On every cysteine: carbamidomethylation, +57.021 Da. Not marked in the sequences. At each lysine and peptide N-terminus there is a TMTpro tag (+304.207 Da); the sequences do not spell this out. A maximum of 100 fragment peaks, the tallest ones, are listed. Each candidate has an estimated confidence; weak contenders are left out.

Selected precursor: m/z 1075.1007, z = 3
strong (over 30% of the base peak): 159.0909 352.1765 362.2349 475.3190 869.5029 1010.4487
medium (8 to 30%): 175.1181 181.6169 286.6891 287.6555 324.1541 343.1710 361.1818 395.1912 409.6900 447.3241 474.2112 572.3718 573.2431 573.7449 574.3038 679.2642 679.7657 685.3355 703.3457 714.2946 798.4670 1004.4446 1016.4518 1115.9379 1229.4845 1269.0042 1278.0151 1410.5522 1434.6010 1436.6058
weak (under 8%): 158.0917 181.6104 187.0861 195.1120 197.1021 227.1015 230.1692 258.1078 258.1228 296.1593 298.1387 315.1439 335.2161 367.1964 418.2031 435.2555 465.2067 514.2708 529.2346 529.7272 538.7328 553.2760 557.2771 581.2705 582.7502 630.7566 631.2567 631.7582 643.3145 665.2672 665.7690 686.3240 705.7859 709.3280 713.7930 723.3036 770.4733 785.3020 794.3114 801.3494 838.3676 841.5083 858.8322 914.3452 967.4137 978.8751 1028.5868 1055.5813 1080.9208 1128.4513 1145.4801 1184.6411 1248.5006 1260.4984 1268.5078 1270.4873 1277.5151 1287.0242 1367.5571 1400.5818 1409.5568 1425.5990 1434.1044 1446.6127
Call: GLPPEAWQEECPS(ph)DS(ph)EEDEGRGER (99%)
Modified residues: phosphorylation on S13 and phosphorylation on S15
Molecular formula: C120[13C]7H194N34[15N]2O56P2S
Monoisotopic mass: 3222.2811 Da
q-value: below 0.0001
Protein: Furin (FURIN, P09958)
Protein's organism: Homo sapiens
Stretches of unproven order: P4-E5, Q8-S15, G20-R21, G22-E23
Fragment ions: 158.0917 [y1-NH3], 159.0909 [W immonium], 175.1181 [y1], 195.1120 [int(PP)], 227.1015 [int(PE)], 258.1078 [int(QE)], 258.1228 [int(AW)], 287.6555 [y5^2+], 298.1387 [int(PEA)], 315.1439 [int(WQ)], 324.1541 [int(PPE)], 343.1710 [y3-H2O], 352.1765 [y6^2+], 361.1818 [y3], 362.2349 [b1], 395.1912 [int(PPEA)], 409.6900 [y7^2+], 447.3241 [a2], 465.2067 [y8-H2O^2+], 474.2112 [y8^2+], 475.3190 [b2], 529.7272 [y9-H2O^2+], 538.7328 [y9^2+], 557.2771 [y5-NH3], 572.3718 [b3], 573.2431 [y10-H3PO4^2+], 574.3038 [y5], 581.2705 [int(PPEAW)], 630.7566 [y11-H3PO4^2+], 631.2567 [y11-H3PO4^2+ iso1], 631.7582 [y11-H3PO4^2+ iso2], 685.3355 [y6-H2O], 686.3240 [y6-NH3], 703.3457 [y6], 709.3280 [int(PPEAWQ)], 770.4733 [a5], 798.4670 [b5], 801.3494 [y7-NH3], 841.5083 [a6], 869.5029 [b6], 1055.5813 [b7], 1145.4801 [y10-H3PO4], 1260.4984 [y11-H3PO4]

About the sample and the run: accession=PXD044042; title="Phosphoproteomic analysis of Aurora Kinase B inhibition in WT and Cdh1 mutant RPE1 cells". This one is from Homo sapiens. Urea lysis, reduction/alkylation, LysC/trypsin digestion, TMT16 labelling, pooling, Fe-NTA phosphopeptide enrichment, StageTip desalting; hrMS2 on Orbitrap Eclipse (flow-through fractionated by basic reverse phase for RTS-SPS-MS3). The proteins were cleaved with trypsin. The spectra come from Orbitrap Eclipse, and fragmentation was by HCD.